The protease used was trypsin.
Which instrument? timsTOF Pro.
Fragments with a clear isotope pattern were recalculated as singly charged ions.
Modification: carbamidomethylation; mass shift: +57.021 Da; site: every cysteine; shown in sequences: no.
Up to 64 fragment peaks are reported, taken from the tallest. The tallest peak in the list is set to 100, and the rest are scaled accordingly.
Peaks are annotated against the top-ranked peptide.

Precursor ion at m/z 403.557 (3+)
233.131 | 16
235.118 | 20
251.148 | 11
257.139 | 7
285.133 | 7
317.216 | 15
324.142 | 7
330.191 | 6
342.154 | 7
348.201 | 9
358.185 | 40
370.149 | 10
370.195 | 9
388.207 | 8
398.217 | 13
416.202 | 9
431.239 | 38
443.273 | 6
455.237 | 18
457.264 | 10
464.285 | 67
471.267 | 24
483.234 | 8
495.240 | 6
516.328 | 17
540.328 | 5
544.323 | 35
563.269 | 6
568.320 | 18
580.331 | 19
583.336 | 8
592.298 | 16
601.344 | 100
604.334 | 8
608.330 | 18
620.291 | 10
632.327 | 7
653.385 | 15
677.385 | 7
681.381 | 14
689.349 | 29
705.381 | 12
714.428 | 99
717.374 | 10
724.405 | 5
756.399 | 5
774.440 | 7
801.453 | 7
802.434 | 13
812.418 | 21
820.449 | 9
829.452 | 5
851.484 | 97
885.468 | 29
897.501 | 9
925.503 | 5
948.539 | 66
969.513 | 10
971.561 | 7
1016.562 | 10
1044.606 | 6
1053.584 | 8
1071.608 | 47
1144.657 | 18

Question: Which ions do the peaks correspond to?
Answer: y5 = 601.344; y6 = 714.428; y7 = 851.484; y4 = 464.285; y8 = 948.539; b3 = 358.185; b4-CH4SO = 431.239; b5-CH4SO = 544.323; PHLHFG internal = 689.349; b8-CH4SO = 885.468; PH internal = 235.118; LHFG internal = 455.237; b5 = 608.330; a2 = 233.131; y3 = 317.216; b6-CH4SO = 681.381; LHF internal = 398.217; HL internal = 251.148; LPH internal = 348.201; HLH internal = 388.207; HF internal = 285.133; HFG internal = 342.154; PHLHF internal = 632.327; HF-CO internal = 257.139; y9-NH3 = 1044.606; b4 = 495.240

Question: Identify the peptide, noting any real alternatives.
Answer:
1. M[Oxidation]LPHLHFGLK [very high]

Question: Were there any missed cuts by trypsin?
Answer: None were missed.

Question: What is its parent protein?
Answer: Lysine--tRNA ligase (Kars1, Q99MN1), residues 210 to 219.

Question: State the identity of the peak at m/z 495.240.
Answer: You are looking at b4 at m/z 495.240, which corresponds to the first 4 residues (MLPH), charge 1+.

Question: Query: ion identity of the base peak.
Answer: The signal at m/z 601.344 is annotated y5: the last 5 residues (HFGLK), charge 1+.